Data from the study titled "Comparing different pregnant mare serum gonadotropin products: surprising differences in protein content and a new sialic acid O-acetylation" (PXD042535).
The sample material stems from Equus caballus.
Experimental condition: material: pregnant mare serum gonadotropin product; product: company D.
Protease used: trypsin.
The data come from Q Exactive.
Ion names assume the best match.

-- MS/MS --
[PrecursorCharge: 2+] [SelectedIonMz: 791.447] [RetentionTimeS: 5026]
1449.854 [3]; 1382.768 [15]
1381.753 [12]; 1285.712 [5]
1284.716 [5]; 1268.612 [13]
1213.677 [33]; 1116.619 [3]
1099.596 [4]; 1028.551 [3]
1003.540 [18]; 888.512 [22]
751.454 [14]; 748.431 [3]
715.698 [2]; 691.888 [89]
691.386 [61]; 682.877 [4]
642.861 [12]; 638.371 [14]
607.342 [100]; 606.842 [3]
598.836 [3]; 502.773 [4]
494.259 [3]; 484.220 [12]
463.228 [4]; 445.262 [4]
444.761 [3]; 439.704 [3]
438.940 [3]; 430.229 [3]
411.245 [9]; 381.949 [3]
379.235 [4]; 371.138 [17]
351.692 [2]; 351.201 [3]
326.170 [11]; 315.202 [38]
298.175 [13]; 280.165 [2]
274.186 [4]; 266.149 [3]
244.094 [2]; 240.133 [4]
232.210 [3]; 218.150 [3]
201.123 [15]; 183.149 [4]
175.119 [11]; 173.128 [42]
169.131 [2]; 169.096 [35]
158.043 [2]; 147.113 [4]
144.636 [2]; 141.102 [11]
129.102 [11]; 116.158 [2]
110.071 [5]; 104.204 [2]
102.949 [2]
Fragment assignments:
imm. H 110.071
PA-CO internal 141.102
PA internal 169.096
a2 173.128
y1 175.119
b2 201.123
PAP internal 266.149
y2 274.186
b3-H2O 280.165
b3 298.175
PLD internal 326.170
b4-H2O 351.201
LPAP internal 379.235
y3 411.245
y7(2+) 444.761
PLDH internal 463.228
PAPLD internal 494.259
y10(2+) 607.342
y5 638.371
y11(2+) 642.861
y12-NH3(2+) 682.877
y12(2+) 691.386
y12(2+) M+1 691.888
y6 751.454
y7 888.512
y8 1003.540
y9-NH3 1099.596
y9 1116.619
y10 1213.677
y11 1284.716
y11 M+1 1285.712
y12 1381.753
y12 M+1 1382.768
Interpretation: SLPAPLDHINLHVR
Estimated confidence: near certain
Could also be: none in contention
Modifications: none
Measured neutral mass: 1580.879 Da
Residues the ladder does not order: S1-L2, N10-L11